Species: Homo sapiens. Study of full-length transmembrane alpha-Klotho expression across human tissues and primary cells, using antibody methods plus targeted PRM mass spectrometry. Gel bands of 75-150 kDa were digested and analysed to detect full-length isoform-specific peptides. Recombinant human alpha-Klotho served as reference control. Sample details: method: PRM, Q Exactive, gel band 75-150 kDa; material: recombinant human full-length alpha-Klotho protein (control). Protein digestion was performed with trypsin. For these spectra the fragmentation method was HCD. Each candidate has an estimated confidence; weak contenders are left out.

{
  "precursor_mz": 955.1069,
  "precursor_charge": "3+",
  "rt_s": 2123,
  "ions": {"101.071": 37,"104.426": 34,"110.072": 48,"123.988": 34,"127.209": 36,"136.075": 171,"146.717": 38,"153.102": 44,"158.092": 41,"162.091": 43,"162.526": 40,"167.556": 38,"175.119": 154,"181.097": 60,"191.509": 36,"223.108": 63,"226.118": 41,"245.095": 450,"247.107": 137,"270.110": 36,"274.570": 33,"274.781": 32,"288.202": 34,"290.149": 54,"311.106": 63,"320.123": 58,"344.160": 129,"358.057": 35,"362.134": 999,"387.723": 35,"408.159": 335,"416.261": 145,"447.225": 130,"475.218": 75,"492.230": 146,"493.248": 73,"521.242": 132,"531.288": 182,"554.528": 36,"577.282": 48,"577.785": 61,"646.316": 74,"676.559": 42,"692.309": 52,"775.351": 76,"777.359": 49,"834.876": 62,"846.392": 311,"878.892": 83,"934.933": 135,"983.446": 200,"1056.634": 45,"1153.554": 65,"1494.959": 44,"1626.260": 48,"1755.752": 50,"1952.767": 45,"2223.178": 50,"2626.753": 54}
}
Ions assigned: 101.071 [imm Q]; 110.072 [imm H]; 136.075 [imm Y]; 158.092 [y1-NH3]; 175.119 [y1]; 288.202 [y2]; 416.261 [y3]; 492.230 [y8++]; 531.288 [y4]; 577.282 [y10++]; 577.785 [y10++ 13C]; 646.316 [y5]; 692.309 [y12++]; 775.351 [y6]; 777.359 [y14++]; 846.392 [y7]; 983.446 [y8]; 1153.554 [y10]
Sequences that fit:
* (carb)-YGDLPMYIISNGIDDGLHAEDDQLR (0.90)
Mods: carbamylation on the N-terminus | Chemical formula: C123H187N33O44S | Matched intensity: 32% | Bond coverage: 11 of 24 | Protein match: Klotho (KL, Q9UEF7) | Stretches of unproven order: Y1-N11, G12-I13, G16-L17